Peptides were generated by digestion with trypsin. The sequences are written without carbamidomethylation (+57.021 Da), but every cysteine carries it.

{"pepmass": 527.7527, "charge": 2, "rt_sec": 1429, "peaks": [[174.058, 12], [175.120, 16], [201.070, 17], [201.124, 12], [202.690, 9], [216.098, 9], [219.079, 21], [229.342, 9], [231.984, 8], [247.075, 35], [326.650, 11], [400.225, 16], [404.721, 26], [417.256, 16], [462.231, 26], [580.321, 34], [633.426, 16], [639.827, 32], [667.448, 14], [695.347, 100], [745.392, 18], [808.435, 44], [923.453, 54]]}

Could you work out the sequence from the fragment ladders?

Since the precursor at m/z 527.7527 has charge 2+, its neutral mass is 1053.491 Da.

In the y series, reading runs from the C-terminus and begins at water plus a proton (19.018):
y1 175.120: +156.102 = R
y3 417.256: +242.136 = a gap that may be E + L/I, or K + N (this step gives no order)
y4 580.321: +163.065 = Y
y5 695.347: +115.026 = D
y6 808.435: +113.088 = L/I
y7 923.453: +115.018 = D
Gap from the last y ion to MH+: 131.05 = M

From these steps alone: MDLDY<242.136>R. Any L could be I.

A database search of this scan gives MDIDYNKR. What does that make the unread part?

The gap of 242.136 is NK, calculated 242.138.
The whole peptide comes to 1053.491 Da, against 1053.491 measured.

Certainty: very strong, 99%
Peak labels: 175.120 -> y1 | 219.079 -> a2 | 247.075 -> b2 | 400.225 -> y3-NH3 | 404.721 -> y6^2 | 417.256 -> y3 | 462.231 -> y7^2 | 580.321 -> y4 | 695.347 -> y5 | 808.435 -> y6 | 923.453 -> y7